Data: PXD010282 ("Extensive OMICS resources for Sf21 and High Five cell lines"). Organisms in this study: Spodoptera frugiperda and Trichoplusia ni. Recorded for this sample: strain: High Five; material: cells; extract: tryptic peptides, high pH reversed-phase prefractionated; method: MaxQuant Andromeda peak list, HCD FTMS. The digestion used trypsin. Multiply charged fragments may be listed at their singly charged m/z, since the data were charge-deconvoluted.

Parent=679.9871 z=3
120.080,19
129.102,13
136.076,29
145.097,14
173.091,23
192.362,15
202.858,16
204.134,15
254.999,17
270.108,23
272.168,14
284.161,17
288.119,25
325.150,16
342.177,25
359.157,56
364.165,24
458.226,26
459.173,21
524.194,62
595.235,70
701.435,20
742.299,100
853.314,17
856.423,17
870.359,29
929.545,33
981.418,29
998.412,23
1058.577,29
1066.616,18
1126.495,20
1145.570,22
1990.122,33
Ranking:
  ATDAVINNLQQQFAC[Carbamidomethyl]C[Carbamidomethyl]GK, probability 99%
PTMs: carbamidomethylation on C15 and carbamidomethylation on C16; Elemental formula: C84H136N26O29S2; Calculated monoisotopic mass: 2036.9408 Da; Precursor error: -0.6 ppm; Share of listed intensity explained: 61%; Bond coverage: 12 of 17; Source protein: Tetraspanin (LOC113506671, A0A7E5WXS0); Residues: 132-149; Species: Trichoplusia ni; Observed mass: 2036.939 Da; Residues whose order the peaks leave open: A1-T2, I6-L9, G17-K18
Peak annotations:
120.080,19 (imm(F))
129.102,13 (y1-H2O)
136.076,29 (unknown)
145.097,14 (a2)
173.091,23 (b2)
192.362,15 (unknown)
202.858,16 (unknown)
204.134,15 (y2)
254.999,17 (unknown)
270.108,23 (b3-H2O)
272.168,14 (unknown)
284.161,17 (unknown)
288.119,25 (b3)
325.150,16 (unknown)
342.177,25 (internal INN)
359.157,56 (b4)
364.165,24 (y3)
458.226,26 (b5)
459.173,21 (unknown)
524.194,62 (y4)
595.235,70 (y5)
701.435,20 (unknown)
742.299,100 (y6)
853.314,17 (unknown)
856.423,17 (unknown)
870.359,29 (y7)
929.545,33 (unknown)
981.418,29 (unknown)
998.412,23 (y8)
1058.577,29 (unknown)
1066.616,18 (unknown)
1126.495,20 (y9)
1145.570,22 (unknown)
1990.122,33 (unknown)